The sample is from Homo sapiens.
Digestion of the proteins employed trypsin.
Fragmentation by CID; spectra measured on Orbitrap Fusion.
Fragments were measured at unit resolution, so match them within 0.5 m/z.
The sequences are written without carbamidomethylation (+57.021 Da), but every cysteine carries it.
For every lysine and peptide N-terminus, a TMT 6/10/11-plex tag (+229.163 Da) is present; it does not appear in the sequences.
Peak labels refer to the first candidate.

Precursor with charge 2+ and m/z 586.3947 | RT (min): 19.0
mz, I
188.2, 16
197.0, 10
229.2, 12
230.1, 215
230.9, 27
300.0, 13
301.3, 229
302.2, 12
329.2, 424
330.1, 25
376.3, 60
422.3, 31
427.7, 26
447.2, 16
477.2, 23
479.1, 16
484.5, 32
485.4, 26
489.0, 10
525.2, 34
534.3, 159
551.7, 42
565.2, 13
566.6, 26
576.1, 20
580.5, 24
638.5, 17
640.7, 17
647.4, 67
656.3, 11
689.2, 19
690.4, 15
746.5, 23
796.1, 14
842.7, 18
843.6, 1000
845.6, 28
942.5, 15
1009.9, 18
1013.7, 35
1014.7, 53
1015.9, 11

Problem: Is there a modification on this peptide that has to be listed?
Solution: No reportable modification.

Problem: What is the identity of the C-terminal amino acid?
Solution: Lysine, i.e. K.

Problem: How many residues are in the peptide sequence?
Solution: Residue count: 7.

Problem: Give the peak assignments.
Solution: 843.6: y6+, 329.2: b1+, 301.3: a1+, 534.3: y3+, 647.4: y4+, 376.3: y1+, 525.2: b3+, 422.3: y6++, 746.5: y5+

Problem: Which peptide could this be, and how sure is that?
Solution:
  VPVLSAK (prob. 99%)